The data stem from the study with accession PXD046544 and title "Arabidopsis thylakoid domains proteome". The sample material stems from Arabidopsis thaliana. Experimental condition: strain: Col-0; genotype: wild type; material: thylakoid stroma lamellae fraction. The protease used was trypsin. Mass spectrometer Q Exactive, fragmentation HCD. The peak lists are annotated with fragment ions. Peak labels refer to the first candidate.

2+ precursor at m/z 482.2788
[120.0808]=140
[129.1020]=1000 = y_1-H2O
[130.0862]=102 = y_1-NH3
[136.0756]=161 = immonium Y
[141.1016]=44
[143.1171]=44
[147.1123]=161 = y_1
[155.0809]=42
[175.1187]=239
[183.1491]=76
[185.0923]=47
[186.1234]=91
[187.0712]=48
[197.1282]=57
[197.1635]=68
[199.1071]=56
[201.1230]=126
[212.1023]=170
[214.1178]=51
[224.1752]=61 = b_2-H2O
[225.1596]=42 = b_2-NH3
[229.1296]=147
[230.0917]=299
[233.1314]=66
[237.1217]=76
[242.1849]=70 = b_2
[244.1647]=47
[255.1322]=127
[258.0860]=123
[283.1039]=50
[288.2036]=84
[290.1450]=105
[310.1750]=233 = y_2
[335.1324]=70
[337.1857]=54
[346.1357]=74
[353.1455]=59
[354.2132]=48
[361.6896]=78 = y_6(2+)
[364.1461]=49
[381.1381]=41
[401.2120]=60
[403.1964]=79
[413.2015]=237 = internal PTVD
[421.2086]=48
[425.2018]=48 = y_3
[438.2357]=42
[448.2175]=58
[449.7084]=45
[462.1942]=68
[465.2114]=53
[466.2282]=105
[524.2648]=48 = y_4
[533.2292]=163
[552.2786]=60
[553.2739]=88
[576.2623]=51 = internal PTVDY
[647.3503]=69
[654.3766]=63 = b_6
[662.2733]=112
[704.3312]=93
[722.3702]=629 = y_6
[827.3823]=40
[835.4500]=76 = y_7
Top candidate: KLPTVDYK
Posterior probability: 99%
Modifications: none
Theoretical neutral mass: 962.5437 Da
Precursor mass error: -0.7 ppm
Matched intensity: 43%
Bonds covered: 6 of 7
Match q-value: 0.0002
Measured neutral mass: 962.543 Da
Residues whose order the peaks leave open: P3-T4